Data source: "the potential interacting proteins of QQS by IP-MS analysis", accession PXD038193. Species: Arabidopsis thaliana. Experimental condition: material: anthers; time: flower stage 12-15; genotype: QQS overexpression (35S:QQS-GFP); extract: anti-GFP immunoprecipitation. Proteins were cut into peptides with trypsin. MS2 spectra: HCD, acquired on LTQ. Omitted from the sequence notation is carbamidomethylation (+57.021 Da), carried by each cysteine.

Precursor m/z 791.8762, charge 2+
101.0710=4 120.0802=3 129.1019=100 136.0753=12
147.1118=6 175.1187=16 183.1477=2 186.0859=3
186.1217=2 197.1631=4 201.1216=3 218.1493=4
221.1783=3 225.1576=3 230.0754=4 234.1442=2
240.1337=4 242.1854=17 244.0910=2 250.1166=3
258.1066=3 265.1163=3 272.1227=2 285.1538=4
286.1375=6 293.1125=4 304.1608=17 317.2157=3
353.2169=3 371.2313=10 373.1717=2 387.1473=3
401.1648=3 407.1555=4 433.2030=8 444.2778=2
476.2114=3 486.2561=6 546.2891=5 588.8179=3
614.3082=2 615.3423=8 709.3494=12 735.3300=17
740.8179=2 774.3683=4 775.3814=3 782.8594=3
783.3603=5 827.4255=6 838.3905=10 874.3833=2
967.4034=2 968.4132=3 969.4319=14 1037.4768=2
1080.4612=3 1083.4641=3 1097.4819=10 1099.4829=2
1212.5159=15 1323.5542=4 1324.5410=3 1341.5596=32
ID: LKEDQMEYIEER 0.50 / LKEDQMEYLEER 0.50
Measured neutral mass: 1581.738 Da
Annotated peaks, assuming the first:
101.0710: immonium Q
136.0753: immonium Y
175.1187: y1
225.1576: b2-17
242.1854: b2
244.0910: internal DQ
265.1163: internal EY-28
293.1125: internal EY
304.1608: y2
353.2169: b3-18
371.2313: b3
373.1717: internal KED
433.2030: y3
476.2114: y7-18^2
486.2561: b4
546.2891: y4
614.3082: b5
709.3494: y5
735.3300: y11^2
782.8594: prec-18^2
783.3603: prec-17^2
838.3905: y6
969.4319: y7
1080.4612: y8-17
1097.4819: y8
1212.5159: y9
1323.5542: y10-18
1324.5410: y10-17
1341.5596: y10